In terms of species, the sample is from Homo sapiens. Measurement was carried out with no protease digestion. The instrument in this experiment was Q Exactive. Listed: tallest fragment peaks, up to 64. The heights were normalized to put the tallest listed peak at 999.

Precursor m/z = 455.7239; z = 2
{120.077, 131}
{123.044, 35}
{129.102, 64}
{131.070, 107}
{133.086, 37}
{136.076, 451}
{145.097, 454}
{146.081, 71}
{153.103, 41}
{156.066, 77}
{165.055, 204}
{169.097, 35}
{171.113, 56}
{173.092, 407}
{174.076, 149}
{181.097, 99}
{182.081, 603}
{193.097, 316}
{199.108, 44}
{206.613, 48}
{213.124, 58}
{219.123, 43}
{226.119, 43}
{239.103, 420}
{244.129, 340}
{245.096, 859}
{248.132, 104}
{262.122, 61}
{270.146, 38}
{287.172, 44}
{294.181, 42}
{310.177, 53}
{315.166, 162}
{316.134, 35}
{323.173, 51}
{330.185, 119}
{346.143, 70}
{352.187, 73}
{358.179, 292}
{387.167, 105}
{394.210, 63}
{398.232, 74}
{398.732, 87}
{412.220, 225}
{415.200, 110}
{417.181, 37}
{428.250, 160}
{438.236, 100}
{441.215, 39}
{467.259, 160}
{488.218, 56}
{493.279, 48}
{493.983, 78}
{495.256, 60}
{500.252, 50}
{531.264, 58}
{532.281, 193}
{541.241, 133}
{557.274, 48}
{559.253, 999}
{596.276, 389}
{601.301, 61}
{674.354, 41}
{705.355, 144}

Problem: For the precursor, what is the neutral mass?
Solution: Applying (m/z − 1.00728) × 2 yields 909.433 Da.

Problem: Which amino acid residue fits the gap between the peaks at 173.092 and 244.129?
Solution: For a gap of 71.037, the match is alanine (A), with residue mass 71.037.

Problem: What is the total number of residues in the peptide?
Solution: It contains 9 residues.

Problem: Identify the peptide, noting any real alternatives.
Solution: TAAAPM[+15.9949]IGY
Probability: 0.99

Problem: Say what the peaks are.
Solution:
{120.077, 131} ?
{123.044, 35} ?
{129.102, 64} ?
{131.070, 107} ?
{133.086, 37} ?
{136.076, 451} immonium Y
{145.097, 454} a2
{146.081, 71} ?
{153.103, 41} ?
{156.066, 77} ?
{165.055, 204} ?
{169.097, 35} AP internal
{171.113, 56} IG internal
{173.092, 407} b2
{174.076, 149} ?
{181.097, 99} ?
{182.081, 603} y1
{193.097, 316} ?
{199.108, 44} ?
{206.613, 48} ?
{213.124, 58} ?
{219.123, 43} ?
{226.119, 43} b3-H2O
{239.103, 420} y2
{244.129, 340} b3
{245.096, 859} PM[+15.9949] internal
{248.132, 104} ?
{262.122, 61} ?
{270.146, 38} ?
{287.172, 44} a4
{294.181, 42} ?
{310.177, 53} ?
{315.166, 162} b4
{316.134, 35} APM[+15.9949] internal
{323.173, 51} ?
{330.185, 119} ?
{346.143, 70} ?
{352.187, 73} y3
{358.179, 292} PM[+15.9949]I internal
{387.167, 105} AAPM[+15.9949] internal
{394.210, 63} b5-H2O
{398.232, 74} ?
{398.732, 87} ?
{412.220, 225} b5
{415.200, 110} PM[+15.9949]IG internal
{417.181, 37} ?
{428.250, 160} ?
{438.236, 100} ?
{441.215, 39} ?
{467.259, 160} ?
{488.218, 56} ?
{493.279, 48} ?
{493.983, 78} ?
{495.256, 60} b6-CH4SO
{500.252, 50} ?
{531.264, 58} ?
{532.281, 193} y5-CH4SO
{541.241, 133} b6-H2O
{557.274, 48} ?
{559.253, 999} b6
{596.276, 389} y5
{601.301, 61} ?
{674.354, 41} y7-CH4SO
{705.355, 144} ?

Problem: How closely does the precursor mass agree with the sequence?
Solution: Referenced to the computed m/z of 455.7206, the error is +7.3 ppm.

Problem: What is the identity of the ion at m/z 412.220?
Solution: The peak at m/z 412.220 belongs to b5, i.e. the first 5 residues (TAAAP), charge 1+.

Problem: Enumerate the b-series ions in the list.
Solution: b2, b3, b4, b5 and b6.

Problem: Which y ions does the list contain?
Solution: y1, y2, y3 and y5.